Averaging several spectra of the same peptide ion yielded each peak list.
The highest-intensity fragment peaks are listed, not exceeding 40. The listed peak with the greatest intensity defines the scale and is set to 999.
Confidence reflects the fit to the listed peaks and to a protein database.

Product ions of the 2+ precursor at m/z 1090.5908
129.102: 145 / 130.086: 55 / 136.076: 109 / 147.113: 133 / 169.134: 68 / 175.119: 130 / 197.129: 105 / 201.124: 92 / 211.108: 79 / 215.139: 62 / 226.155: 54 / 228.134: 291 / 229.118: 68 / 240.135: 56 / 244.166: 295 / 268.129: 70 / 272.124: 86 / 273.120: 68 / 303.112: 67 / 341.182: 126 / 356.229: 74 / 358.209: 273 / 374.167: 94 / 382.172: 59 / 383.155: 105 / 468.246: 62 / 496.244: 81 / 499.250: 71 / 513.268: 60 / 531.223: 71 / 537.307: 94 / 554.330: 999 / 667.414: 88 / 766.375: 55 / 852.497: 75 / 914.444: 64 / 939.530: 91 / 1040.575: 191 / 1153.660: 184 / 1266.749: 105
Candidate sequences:
* VQGVDLGNMIITSGQIPVNPK - 99%
PTMs: none; Molecular formula: C95H162N26O30S; Protein's organism: Escherichia coli
Assignments: y_1-H2O 129.10, y_1-NH3 130.09, y_1 147.11, int PV-CO 169.13, int PV 197.13, int DL-CO 201.12, b_2-NH3 211.11, int IT 215.14, y_2-H2O 226.16, b_2 228.13, int DL 229.12, y_2 244.17, b_3-NH3 268.13, int GVD 272.12, int SGQ 273.12, int GNM 303.11, y_3-NH3 341.18, y_3 358.21, int TSGQ 374.17, b_5 499.25, y_5-NH3 537.31, y_5 554.33, y_6 667.41, b_8-NH3 766.38, y_8 852.50, b_9 914.44, y_9 939.53, y_10 1040.58, y_11 1153.66, y_12 1266.75

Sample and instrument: Derived from Escherichia coli. Peptides were fragmented with HCD.